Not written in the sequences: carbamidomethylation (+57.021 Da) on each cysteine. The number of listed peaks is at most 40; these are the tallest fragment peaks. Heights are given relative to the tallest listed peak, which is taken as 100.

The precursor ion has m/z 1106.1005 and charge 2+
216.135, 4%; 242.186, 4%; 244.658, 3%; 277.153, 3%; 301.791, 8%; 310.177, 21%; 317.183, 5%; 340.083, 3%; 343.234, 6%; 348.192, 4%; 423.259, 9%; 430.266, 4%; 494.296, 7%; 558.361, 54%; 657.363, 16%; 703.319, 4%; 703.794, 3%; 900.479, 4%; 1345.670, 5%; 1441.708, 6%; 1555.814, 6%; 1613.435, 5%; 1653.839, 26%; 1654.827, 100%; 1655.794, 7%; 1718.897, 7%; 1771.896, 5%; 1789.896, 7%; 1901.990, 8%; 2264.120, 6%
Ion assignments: y2 = 310.177, y3 = 423.259, y4 = 494.296, y5 = 657.363, y14 = 1653.839, b2 = 242.186, b3 = 343.234, b4 = 430.266, b5 = 558.361, b16-NH3 = 1771.896, internal SK = 216.135, internal IY = 277.153, internal TSK = 317.183, internal IYA = 348.192
Leading candidate: KLTSKPSNDDLLEIYALYK (prob. 90%)
Explained intensity: 48%; Protein: ACB domain-containing protein (SMACR_01001, A0A8S8ZKQ8); Residues: 14-32; Precursor neutral mass: 2210.186 Da

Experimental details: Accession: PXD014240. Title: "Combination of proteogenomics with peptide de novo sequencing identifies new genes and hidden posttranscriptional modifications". Sampled organism(s): Sordaria macrospora. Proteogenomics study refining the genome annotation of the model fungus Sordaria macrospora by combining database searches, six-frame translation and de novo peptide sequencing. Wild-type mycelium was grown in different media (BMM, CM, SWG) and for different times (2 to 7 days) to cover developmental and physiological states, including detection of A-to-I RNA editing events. Recorded for this sample: strain: R19027 (wild type); genotype: wild type; genome: PRJNA391581; material: mycelium; time: 7 days; medium: BMM liquid medium; method: trypsin digestion, pH 8. Proteins were proteolysed with trypsin.